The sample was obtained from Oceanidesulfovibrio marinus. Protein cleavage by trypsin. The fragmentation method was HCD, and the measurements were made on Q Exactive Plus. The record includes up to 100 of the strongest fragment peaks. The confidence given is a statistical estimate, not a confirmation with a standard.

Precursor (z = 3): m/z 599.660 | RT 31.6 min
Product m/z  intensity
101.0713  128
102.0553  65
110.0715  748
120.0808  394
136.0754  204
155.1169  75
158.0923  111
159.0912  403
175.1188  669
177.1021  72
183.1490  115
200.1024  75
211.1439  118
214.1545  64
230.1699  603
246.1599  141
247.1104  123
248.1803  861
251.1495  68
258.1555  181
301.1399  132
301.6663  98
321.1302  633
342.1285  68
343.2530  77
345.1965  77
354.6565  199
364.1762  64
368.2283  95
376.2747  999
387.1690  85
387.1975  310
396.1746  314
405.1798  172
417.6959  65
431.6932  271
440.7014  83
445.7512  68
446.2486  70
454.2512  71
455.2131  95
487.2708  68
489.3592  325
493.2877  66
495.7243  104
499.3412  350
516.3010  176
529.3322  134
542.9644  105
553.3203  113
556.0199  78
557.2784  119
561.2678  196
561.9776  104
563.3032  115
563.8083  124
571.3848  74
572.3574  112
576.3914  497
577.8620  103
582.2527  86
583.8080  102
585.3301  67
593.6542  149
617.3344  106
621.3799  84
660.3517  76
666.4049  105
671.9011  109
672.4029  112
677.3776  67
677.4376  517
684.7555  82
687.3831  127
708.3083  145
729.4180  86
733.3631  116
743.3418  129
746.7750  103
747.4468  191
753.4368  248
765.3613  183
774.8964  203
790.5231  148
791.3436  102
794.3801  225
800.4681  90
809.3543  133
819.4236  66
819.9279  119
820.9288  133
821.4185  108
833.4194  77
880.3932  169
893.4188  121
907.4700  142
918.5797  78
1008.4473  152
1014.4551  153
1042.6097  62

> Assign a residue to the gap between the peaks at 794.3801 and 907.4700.
Difference 113.0899, in line with leucine or isoleucine (L/I) (residue mass 113.0841).

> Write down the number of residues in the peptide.
14 amino acid residues.

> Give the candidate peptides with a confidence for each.
1) [TMT6plex]-SNFTDLHSLVAHAR | 99%

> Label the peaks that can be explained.
imm(H) (110.0715); imm(F) (120.0808); y1-NH3 (158.0923); y1 (175.1188); cleaved tag (230.1699); y8 2+ (445.7512); y8 2+ isotope (446.2486); y4 (454.2512); y9-H2O 2+ (493.2877); y5 (553.3203); b8-H2O 2+ (557.2784); precursor-H2O 3+ (593.6542); y6 (666.4049); y7 (753.4368); b5 (794.3801); b6 (907.4700)

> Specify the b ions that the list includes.
b5 and b6.

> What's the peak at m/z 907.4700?
Ion: b6. m/z: 907.4700. Corresponds to the first 6 residues (SNFTDL), charge 1+.

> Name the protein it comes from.
Nitroreductase (DQK91_11950, A0A6P1ZFG6), residues 2 to 15.